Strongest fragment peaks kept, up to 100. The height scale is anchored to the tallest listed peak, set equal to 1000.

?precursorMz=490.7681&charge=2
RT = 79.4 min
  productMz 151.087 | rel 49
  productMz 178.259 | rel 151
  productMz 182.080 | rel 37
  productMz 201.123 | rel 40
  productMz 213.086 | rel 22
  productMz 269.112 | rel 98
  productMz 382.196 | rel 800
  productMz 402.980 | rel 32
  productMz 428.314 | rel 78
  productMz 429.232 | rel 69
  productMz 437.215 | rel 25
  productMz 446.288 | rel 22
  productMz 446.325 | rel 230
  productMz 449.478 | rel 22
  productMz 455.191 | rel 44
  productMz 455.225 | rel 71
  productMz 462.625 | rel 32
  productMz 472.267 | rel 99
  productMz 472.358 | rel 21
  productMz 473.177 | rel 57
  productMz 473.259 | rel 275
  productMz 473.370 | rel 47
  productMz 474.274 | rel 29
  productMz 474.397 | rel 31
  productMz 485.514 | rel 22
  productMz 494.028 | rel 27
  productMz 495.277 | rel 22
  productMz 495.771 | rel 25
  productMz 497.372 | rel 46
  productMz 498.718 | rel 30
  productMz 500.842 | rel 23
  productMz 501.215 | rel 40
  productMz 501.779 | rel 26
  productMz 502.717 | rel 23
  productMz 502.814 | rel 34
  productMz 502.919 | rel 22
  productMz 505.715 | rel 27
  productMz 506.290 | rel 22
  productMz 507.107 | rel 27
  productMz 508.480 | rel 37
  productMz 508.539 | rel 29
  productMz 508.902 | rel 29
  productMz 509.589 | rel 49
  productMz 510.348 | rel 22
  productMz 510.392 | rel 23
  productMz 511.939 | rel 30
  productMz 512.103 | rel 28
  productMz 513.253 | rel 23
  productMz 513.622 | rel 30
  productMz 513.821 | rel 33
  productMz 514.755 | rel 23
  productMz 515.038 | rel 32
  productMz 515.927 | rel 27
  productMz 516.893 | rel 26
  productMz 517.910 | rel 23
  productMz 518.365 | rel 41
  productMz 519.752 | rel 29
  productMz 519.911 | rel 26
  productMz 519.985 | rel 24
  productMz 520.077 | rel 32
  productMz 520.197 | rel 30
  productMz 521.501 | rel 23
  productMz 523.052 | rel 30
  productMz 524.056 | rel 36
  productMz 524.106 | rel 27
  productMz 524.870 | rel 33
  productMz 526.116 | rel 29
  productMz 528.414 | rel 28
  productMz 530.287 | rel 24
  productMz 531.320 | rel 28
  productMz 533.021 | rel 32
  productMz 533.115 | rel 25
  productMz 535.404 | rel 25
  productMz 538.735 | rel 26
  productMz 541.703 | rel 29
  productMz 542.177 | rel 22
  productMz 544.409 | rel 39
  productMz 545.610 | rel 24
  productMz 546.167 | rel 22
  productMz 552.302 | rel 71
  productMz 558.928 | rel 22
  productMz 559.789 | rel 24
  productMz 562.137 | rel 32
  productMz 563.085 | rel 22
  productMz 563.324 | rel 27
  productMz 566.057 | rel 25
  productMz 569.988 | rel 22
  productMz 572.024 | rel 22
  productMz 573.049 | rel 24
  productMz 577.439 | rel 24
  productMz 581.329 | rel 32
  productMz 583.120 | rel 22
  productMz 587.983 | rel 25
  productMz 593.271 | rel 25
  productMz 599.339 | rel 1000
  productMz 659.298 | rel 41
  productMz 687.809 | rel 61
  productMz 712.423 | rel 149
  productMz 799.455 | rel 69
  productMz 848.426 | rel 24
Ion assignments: y1 at 182.080 | b2 at 201.123 | y2 at 269.112 | y3 at 382.196 | b4 at 429.232 | y4 at 495.277 | y5 at 552.302 | b6-H2O at 581.329 | b6 at 599.339 | b7 at 712.423 | b8 at 799.455
Matches:
* LSDLGLISY	fair
* LSDLGLLSY	speculative
Observed mass: 979.522 Da

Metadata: Source species: Homo sapiens. Recorded for this sample: material: brain tumor tissue; clinical group: medulloblastoma; extract: HLA class I immunoprecipitation (W6/32). Protease: none. Mass spectrometer Orbitrap Fusion Lumos, fragmentation CID.